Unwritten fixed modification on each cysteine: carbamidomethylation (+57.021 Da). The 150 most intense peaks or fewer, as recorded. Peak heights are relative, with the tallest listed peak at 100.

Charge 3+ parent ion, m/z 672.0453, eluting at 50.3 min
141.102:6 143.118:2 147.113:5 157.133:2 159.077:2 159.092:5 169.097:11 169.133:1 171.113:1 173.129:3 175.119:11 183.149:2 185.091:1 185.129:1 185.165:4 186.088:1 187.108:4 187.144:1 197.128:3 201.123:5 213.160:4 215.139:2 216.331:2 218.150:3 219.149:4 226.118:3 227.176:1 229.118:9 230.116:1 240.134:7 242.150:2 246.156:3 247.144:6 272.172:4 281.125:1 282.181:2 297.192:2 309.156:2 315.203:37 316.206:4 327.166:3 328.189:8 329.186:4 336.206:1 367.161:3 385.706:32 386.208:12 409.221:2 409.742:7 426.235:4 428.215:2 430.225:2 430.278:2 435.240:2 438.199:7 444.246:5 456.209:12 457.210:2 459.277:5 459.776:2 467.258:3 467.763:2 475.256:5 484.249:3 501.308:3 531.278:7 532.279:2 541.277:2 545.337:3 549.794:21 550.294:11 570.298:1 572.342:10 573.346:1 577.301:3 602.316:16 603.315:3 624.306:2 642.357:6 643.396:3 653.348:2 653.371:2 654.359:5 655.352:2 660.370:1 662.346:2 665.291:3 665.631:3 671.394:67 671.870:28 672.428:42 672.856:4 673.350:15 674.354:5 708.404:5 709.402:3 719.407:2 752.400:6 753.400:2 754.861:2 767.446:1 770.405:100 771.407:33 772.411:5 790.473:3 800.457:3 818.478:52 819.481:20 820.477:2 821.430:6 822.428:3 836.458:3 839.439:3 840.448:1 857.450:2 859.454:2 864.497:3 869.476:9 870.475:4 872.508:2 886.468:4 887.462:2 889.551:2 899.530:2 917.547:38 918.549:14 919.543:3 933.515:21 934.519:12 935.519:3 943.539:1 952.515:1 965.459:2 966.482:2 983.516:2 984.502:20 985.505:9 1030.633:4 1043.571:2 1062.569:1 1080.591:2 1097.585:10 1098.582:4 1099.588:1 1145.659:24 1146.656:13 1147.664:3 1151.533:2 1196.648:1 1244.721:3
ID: KLTSAAVFVIDVPAASEPAK (secure)
Chemical formula: C92H152N22O28; Calculated monoisotopic mass: 2013.1146 Da; Error: -0.3 ppm; Bond coverage: 15 of 19; Source protein: Branched-chain amino acid ABC transporter, amino acid-binding protein (FRAAL3527, Q0RJZ0); Protein's organism: Frankia alni; Order not fixed by the main ion series: K1-T3, S4-A5, P13-A14
Peak assignments: 770.405 = y8 | 818.478 = b8 | 917.547 = b9 | 315.203 = y3 | 771.407 = y8 iso1 | 385.706 = y8++ | 1145.659 = b11 | 984.502 = y10 | 819.481 = b8 iso1 | 602.316 = y6 | 918.549 = b9 iso1 | 1146.656 = b11 iso1 | 456.209 = internal-PAASE | 386.208 = y8++ iso1 | 169.097 = internal-PA | 572.342 = b6 | 1097.585 = y11 | 229.118 = internal-ID | 869.476 = y9 | 985.505 = y10 iso1 | 328.189 = internal-VID | 531.278 = y5 | 240.134 = internal-PAA | 409.742 = b8++ | 141.102 = internal-PA-CO | 752.400 = y8-H2O | 247.144 = internal-VF | 147.113 = y1 | 475.256 = internal-FVID | 459.277 = b9++ | 201.123 = y2-NH3 | 772.411 = y8 iso2 | 444.246 = y4 | 1030.633 = b10 | 316.206 = y3 iso1 | 219.149 = internal-VF-CO | 1098.582 = y11 iso1 | 870.475 = y9 iso1 | 426.235 = y4-H2O | 185.165 = internal-VI-CO | 213.160 = internal-VI | 501.308 = b5 | 327.166 = internal-PAAS | 603.315 = y6 iso1 | 197.128 = internal-VP | 836.458 = y17++ | 218.150 = y2 | 1244.721 = b12 | 1147.664 = b11 iso2 | 820.477 = b8 iso2 | 532.279 = y5 iso1 | 297.192 = y3-H2O | 457.210 = internal-PAASE iso1 | 899.530 = b9-H2O | 889.551 = a9 | 459.776 = b9++ iso1 | 753.400 = y8-H2O iso1 | 143.118 = internal-AV-CO | 215.139 = internal-LT | 435.240 = y9++ | 242.150 = b5-H2O++ | 966.482 = y10-H2O | 159.077 = internal-SA | 573.346 = b6 iso1 | 187.144 = internal-LT-CO | 230.116 = internal-SAA | 171.113 = internal-AV | 336.206 = b7++ | 169.133 = internal-VP-CO | 1196.648 = y12 | 1099.588 = y11 iso2

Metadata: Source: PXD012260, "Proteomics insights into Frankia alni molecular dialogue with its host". The sample was sourced from Frankia alni ACN14a. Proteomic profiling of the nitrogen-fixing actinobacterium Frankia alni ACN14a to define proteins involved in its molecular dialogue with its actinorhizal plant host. Sample conditions: strain: ACN14a. Proteolysis was carried out with trypsin. Note that the instrument was Q Exactive.